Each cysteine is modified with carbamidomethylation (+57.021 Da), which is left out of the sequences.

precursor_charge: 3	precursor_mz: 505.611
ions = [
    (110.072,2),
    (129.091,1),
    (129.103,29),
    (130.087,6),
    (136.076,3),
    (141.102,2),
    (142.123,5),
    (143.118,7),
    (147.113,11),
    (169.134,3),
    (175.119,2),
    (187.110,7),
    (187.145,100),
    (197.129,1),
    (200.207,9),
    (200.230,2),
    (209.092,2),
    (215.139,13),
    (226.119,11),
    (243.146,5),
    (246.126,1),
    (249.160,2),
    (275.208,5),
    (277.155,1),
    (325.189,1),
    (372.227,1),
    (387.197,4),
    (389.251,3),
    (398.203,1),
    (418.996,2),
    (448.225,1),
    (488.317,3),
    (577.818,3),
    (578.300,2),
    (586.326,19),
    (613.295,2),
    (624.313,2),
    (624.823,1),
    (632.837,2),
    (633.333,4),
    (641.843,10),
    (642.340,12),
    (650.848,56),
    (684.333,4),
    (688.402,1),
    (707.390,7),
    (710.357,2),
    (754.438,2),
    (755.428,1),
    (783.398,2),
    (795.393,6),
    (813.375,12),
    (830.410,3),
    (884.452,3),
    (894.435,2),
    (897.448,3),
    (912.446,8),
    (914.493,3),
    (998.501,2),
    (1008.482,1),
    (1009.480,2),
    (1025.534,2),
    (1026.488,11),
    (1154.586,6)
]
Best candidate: TIETRPEAEVNKK (0.99)
PTMs: none
Chemical formula: C64H111N19O23
Theoretical neutral mass: 1513.8100 Da
Share of listed intensity explained: 67%
Backbone bonds with an ion: 9 of 12
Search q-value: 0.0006
Protein's organism: Tenebrio molitor
Measured neutral mass: 1513.811 Da
Stretches of unproven order: T4-R5, P6-E7, A8-E9
Peaks accounted for: y1-H2O = 129.103, y1-NH3 = 130.087, y1 = 147.113, a2 = 187.145, b2-H2O = 197.129, b2 = 215.139, int. NK = 243.146, y2 = 275.208, y3-NH3 = 372.227, int. ETR = 387.197, y3 = 389.251, y4 = 488.317, y10-NH3++ = 577.818, y10++ = 586.326, y11-H2O++ = 641.843, y11-NH3++ = 642.340, y11++ = 650.848, y6 = 688.402, y12++ = 707.390, y8 = 914.493

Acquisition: Source species: Tenebrio molitor. Recorded for this sample: material: ovary; time: 1 days post-eclosion. The enzyme used for digestion was trypsin. Instrument = Q Exactive HF; fragmentation = HCD.